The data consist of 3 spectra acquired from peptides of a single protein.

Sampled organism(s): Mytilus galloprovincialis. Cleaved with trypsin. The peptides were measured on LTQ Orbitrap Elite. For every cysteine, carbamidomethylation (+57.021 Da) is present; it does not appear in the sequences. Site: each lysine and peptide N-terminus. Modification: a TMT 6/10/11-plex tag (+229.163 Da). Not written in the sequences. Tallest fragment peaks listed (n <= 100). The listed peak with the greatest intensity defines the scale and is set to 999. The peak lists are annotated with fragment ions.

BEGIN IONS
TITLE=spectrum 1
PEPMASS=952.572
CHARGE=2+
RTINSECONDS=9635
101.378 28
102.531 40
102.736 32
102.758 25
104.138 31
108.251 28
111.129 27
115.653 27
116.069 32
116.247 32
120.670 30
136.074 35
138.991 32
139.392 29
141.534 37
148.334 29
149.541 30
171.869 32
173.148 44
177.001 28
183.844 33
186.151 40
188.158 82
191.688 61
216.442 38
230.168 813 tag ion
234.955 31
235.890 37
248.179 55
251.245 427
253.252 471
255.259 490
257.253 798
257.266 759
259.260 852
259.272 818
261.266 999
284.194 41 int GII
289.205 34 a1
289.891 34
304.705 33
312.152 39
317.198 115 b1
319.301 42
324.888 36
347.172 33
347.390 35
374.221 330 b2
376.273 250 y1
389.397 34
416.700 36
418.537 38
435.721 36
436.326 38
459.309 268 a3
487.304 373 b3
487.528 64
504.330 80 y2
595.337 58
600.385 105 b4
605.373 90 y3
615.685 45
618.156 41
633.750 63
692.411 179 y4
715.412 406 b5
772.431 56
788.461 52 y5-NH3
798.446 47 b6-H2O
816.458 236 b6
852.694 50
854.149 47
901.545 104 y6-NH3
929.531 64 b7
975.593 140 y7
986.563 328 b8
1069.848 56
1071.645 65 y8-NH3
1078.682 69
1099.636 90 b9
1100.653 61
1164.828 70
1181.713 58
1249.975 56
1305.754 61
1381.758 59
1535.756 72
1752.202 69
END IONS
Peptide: SGIIDTLGLISTQK - near certain

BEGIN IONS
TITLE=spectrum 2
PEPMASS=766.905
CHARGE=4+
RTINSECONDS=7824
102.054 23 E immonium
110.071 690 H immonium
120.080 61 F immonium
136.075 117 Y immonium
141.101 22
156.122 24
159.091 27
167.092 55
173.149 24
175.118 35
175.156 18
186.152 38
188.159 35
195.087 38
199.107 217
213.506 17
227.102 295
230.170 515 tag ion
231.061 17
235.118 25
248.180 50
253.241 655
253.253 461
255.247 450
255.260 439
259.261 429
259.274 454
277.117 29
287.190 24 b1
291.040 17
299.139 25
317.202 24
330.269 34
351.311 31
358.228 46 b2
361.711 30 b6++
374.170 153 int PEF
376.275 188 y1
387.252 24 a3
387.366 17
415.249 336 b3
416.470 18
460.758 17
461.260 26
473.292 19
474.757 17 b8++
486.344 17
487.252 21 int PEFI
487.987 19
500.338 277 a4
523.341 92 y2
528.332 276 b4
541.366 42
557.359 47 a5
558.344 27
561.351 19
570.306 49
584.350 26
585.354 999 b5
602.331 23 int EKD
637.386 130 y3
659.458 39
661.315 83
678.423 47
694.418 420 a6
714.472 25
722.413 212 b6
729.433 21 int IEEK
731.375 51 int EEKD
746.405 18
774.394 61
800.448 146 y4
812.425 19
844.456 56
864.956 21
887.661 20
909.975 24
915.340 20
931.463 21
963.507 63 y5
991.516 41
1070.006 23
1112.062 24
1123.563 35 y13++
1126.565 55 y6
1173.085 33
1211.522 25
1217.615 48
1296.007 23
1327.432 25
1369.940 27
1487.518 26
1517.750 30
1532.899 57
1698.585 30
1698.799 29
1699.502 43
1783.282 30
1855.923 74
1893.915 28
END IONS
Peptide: GAGIGHPEFIEEKDYYYNFK - near certain

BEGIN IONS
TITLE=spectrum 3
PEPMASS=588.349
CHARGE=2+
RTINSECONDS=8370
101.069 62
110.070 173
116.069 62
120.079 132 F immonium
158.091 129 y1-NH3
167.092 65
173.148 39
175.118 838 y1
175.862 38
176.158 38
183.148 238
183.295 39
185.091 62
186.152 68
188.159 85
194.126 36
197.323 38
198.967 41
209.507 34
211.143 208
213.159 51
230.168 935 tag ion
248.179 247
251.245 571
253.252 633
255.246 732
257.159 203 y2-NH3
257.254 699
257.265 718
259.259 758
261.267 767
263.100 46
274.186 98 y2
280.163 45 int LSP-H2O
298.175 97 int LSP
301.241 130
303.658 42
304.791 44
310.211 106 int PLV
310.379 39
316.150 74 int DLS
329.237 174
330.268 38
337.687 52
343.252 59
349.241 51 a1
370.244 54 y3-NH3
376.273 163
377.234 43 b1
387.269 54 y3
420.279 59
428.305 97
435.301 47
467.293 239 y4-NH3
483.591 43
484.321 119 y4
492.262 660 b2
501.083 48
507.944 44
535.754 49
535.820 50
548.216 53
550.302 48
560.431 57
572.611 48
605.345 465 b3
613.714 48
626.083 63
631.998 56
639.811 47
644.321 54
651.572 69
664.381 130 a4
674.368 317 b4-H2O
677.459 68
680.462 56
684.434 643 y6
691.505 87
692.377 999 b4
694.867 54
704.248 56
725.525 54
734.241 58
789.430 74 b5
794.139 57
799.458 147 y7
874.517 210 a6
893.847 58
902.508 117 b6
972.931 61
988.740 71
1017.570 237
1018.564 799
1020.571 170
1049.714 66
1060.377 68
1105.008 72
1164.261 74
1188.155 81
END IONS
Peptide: FDLSPLVR - near certain

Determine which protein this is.
Insulin-like growth factor 2 receptor (MGAL_10B031949, A0A8B6CYI6).